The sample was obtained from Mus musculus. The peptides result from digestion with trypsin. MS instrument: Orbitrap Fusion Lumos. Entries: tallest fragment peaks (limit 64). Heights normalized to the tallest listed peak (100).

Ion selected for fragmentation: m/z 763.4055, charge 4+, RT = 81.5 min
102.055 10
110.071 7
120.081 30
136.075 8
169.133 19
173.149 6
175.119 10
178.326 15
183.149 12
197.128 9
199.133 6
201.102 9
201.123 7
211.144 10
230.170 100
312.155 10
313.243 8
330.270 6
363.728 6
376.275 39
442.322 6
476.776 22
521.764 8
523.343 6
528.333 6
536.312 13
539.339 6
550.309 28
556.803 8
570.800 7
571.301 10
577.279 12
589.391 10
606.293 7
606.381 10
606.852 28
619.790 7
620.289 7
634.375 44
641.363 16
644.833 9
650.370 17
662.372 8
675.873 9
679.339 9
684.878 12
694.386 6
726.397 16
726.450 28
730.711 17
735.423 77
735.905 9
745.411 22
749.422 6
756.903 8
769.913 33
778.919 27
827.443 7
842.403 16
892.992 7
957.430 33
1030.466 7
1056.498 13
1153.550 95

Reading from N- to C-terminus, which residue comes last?
R (arginine).

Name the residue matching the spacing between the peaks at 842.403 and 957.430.
Measured gap 115.027 versus residue mass 115.027: a match to aspartate (D).

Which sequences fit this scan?
1. (+229.16)-VIFHPEFLSSTSPLLPVDYEEFVR: firm, 99%

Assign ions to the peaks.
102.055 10 E immonium
110.071 7 H immonium
120.081 30 F immonium
136.075 8 Y immonium
169.133 19 PV-CO internal
173.149 6 ?
175.119 10 y1
178.326 15 ?
183.149 12 PL-CO internal
197.128 9 PV internal
199.133 6 ?
201.102 9 ?
201.123 7 LS internal
211.144 10 PL internal
230.170 100 whole tag
312.155 10 PVD internal
313.243 8 ?
330.270 6 ?
363.728 6 b4^2
376.275 39 ?
442.322 6 b2
476.776 22 b6^2
521.764 8 ?
523.343 6 ?
528.333 6 ?
536.312 13 ?
539.339 6 ?
550.309 28 ?
556.803 8 ?
570.800 7 ?
571.301 10 ?
577.279 12 y9^2
589.391 10 b3
606.293 7 ?
606.381 10 ?
606.852 28 b8^2
619.790 7 ?
620.289 7 ?
634.375 44 ?
641.363 16 b9-H2O^2
644.833 9 ?
650.370 17 b9^2
662.372 8 ?
675.873 9 ?
679.339 9 y5
684.878 12 b10-H2O^2
694.386 6 ?
726.397 16 ?
726.450 28 b4
730.711 17 ?
735.423 77 ?
735.905 9 ?
745.411 22 ?
749.422 6 ?
756.903 8 ?
769.913 33 ?
778.919 27 b12-H2O^2
827.443 7 b13-H2O^2
842.403 16 y6
892.992 7 b14^2
957.430 33 y7
1030.466 7 ?
1056.498 13 y8
1153.550 95 y9

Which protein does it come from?
Glycogen [starch] synthase, muscle (Gys1, Q9Z1E4), residues 475 to 498.

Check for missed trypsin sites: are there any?
Zero.

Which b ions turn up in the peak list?
b2, b3, b4, b6, b8, b9 and b14.

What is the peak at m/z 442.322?
At m/z 442.322: b2, corresponding to the first 2 residues (VI), charge 1+.